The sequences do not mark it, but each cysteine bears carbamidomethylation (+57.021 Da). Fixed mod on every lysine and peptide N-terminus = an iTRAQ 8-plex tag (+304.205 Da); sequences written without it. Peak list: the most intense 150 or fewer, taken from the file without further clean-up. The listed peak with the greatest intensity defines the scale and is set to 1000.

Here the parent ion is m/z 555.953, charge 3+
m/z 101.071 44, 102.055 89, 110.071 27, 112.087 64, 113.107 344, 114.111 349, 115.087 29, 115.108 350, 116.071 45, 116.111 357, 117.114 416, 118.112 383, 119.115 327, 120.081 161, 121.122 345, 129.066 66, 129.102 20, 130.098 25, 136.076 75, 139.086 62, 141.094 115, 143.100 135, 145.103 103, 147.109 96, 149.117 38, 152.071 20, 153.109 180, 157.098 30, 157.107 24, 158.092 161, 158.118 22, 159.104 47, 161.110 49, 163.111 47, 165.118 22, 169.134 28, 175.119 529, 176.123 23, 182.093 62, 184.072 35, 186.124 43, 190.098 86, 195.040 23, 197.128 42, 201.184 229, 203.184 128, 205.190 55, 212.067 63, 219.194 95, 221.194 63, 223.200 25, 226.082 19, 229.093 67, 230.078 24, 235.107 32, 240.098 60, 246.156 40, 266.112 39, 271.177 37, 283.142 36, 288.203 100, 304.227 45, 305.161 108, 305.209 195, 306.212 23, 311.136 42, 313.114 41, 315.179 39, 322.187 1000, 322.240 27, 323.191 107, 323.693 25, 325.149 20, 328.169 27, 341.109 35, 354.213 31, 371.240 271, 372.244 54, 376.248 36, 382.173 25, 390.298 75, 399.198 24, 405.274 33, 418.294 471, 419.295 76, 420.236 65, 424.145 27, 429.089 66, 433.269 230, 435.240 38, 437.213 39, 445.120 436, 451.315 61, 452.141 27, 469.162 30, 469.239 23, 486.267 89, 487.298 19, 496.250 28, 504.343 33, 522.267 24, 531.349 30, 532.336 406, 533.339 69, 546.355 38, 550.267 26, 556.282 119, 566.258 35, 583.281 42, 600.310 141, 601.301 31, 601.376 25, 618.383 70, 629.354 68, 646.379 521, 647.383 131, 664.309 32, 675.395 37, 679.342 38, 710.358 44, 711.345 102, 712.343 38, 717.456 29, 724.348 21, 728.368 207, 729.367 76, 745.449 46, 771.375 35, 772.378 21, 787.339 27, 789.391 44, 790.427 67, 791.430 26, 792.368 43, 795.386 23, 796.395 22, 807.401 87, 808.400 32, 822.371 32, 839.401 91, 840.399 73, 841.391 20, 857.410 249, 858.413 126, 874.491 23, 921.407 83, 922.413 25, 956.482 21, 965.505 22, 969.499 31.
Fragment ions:
175.119: y1 +R
288.203: y2 +L
435.240: y3 +M[+15.9949]
550.267: y4 +D
664.309: y5 +N
792.368: y6 +Q
921.407: y7 +E
418.294: b1 +I
532.336: b2 +N
646.379: b3 +N
745.449: b4 +V
874.491: b5 +E
157.107: y1-H2O
158.092: y1-NH3
271.177: y2-NH3
371.240: y3-CH4SO
486.267: y4-CH4SO
600.310: y5-CH4SO
728.368: y6-CH4SO
857.410: y7-CH4SO
956.482: y8-CH4SO
629.354: b3-NH3
390.298: a1
504.343: a2
618.383: a3
717.456: a4
101.071: imm(Q)
102.055: imm(E)
112.087: imm(R-NH3)
305.209: intact tag
113.107: tag reporter
114.111: tag reporter
115.108: tag reporter
116.111: tag reporter
117.114: tag reporter
118.112: tag reporter
119.115: tag reporter
121.122: tag reporter
176.123: y1 M+1
306.212: intact tag M+1
372.244: y3-CH4SO M+1
419.295: b1 M+1
533.339: b2 M+1
647.383: b3 M+1
729.367: y6-CH4SO M+1
858.413: y7-CH4SO M+1
922.413: y7 M+1
Best hit: INNVEQNDM[+15.9949]LR (0.99)
Chemical formula: C61[13C]7H116N21[15N]O24S | Theoretical neutral mass: 1664.8459 Da | Backbone bonds with an ion: 10 of 10 | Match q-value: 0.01 | Protein: Sodium/hydrogen exchanger (Slc9a7, A0ABK0LXD6) | Protein positions: 165-175 | Precursor neutral mass: 1664.837 Da | Residues the ladder does not order: none

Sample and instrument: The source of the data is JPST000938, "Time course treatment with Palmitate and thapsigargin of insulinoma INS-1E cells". Sample from Rattus rattus. Experimental condition: material: INS-1E insulinoma cells; strain: INS-1E. enzyme=trypsin. The measurements used LTQ Orbitrap Velos as the mass spectrometer and HCD for fragmentation.